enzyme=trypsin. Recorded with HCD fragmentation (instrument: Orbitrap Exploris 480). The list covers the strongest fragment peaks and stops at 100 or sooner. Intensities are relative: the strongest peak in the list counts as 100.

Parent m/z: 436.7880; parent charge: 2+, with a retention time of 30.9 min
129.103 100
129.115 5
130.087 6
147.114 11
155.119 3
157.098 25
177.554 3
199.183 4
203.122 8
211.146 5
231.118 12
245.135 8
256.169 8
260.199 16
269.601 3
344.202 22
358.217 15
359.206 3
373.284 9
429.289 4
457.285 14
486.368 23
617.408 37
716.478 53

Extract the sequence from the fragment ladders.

In neutral form, the 2+ precursor at m/z 436.7880 has a mass of 871.561 Da.

y series, C-terminal end first, starting from the mass of water plus a proton (19.018):
y1 147.114: +128.096 = K
y2 260.199: +113.085 = L/I
y3 373.284: +113.085 = L/I
y4 486.368: +113.084 = L/I
y5 617.408: +131.040 = M
y6 716.478: +99.070 = V
MH+ minus the last y ion: 156.09 = a gap, perhaps R, or G + V

b series, read from the N-terminus, starting from a proton (1.007):
b 157.098: +156.091 = a gap, perhaps R, or G + V
b 256.169: +99.071 = V

So far the sequence reads [156.091 Da]VMLLLK, with masses in place of the unread parts. Mass does not tell L from I, so L stands for either.

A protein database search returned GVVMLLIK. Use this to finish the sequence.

GV accounts for the 156.091 gap (calc. 156.090).
Calculated mass 871.556 Da; observed 871.561 Da.

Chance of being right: 0.99
Matched peaks:
* 129.10 = a2
* 130.09 = y1-NH3
* 147.11 = y1
* 157.10 = b2
* 203.12 = internal VM-CO
* 231.12 = internal VM
* 245.14 = internal ML
* 256.17 = b3
* 260.20 = y2
* 344.20 = internal VML
* 358.22 = internal MLL
* 373.28 = y3
* 457.29 = internal VMLL
* 486.37 = y4
* 617.41 = y5
* 716.48 = y6